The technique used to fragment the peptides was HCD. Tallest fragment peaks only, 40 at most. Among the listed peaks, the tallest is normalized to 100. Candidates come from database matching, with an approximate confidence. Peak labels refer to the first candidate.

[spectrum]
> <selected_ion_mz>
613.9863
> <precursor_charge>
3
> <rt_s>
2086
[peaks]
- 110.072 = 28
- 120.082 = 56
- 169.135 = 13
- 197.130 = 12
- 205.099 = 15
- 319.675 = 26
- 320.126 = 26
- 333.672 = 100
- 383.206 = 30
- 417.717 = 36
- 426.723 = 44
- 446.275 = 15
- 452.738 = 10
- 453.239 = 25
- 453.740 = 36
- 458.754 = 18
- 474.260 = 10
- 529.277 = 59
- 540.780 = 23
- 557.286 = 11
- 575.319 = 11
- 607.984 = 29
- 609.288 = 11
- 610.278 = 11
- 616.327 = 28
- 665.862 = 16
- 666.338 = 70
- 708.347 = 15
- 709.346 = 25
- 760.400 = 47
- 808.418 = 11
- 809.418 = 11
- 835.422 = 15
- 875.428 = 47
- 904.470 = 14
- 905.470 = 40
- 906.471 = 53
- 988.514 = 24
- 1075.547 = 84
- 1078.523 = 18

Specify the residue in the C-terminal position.
Residue: arginine (R).

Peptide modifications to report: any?
No reportable modification.

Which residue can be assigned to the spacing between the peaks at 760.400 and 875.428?
A residue mass of 115.027, that of aspartate (D), matches the observed gap of 115.028.

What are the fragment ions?
mz,ion
110.072,imm H
333.672,b6++
383.206,b7++
417.717,b8-H2O++
426.723,b8++
446.275,y4+
474.260,b9-H2O++
529.277,b5+
540.780,b10++
575.319,y5+
607.984,p-H2O+++
666.338,b6+
760.400,y7+
875.428,y8+
988.514,y9+
1075.547,y10+

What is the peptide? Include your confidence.
RGLSDHVSLDGQELGTR
ID confidence: 99%
Alternative assignments: none close

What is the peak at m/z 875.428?
The ion observed at m/z 875.428 is y8+. It represents the last 8 residues (DGQELGTR), charge 1+.

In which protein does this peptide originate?
SH3 domain-binding protein 5-like (SH3BP5L, Q7L8J4), residues 355 to 371.

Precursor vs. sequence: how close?
The calculated m/z is 613.9818, so the error is +7.4 ppm.

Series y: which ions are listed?
y4, y5, y7, y8, y9 and y10.